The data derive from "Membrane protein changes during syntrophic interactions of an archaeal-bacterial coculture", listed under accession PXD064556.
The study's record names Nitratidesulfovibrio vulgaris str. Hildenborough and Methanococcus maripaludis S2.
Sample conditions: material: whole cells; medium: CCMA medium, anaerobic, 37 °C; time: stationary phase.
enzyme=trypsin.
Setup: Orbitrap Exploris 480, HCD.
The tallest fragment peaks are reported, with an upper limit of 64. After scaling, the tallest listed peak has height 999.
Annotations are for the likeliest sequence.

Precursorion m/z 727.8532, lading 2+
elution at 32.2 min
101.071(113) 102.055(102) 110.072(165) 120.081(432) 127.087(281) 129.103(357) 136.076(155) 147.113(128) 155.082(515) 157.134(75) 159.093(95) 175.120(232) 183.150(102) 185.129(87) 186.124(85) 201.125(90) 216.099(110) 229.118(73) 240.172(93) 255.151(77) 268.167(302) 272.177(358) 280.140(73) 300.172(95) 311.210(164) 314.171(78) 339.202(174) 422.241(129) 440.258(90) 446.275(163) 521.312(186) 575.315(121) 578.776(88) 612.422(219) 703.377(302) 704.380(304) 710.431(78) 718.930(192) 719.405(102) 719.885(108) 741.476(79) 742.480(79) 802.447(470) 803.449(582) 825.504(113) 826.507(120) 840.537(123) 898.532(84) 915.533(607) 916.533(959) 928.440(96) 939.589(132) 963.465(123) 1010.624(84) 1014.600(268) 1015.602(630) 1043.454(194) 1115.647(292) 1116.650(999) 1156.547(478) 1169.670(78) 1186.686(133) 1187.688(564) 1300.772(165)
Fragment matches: y1 +K 147.113, b2 +TN 216.099, y1-H2O 129.103, imm(Q) 101.071, imm(E) 102.055, imm(F) 120.081
Best match: TNTDEEFLQMVK, 0.60
Observed mass: 1453.692 Da
Likely interfering peptide: GPLATVLVQEGTLR (2+, m/z 727.42): b2 155.082, y1 175.120, b3 268.167, b4 339.202, y4 446.275, y5 575.315, y6 703.377, y7 802.447, y9 1014.600, y10 1115.647, y11 1186.686